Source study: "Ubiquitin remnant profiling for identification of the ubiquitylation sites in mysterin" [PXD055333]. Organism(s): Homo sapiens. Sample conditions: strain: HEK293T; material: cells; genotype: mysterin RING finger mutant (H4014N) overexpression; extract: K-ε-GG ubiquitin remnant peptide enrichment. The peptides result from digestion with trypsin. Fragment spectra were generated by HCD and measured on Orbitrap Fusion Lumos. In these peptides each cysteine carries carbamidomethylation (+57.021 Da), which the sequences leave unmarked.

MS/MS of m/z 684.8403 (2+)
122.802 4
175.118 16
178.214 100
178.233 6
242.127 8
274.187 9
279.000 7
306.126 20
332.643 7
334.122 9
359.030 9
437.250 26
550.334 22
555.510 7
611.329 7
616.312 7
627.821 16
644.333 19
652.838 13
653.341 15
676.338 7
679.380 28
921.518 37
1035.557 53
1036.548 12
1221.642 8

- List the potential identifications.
  1. M(ox)WNK(gg)ELYVR [0.99]

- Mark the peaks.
  175.118 is y1, 274.187 is y2, 306.126 is a2, 334.122 is b2, 437.250 is y3, 550.334 is y4, 611.329 is y8++, 652.838 is precursor-CH4SO++, 653.341 is precursor-CH4SO++ M+1, 679.380 is y5, 921.518 is y6, 1035.557 is y7, 1221.642 is y8

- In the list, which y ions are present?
  y1, y2, y3, y4, y5, y6, y7 and y8.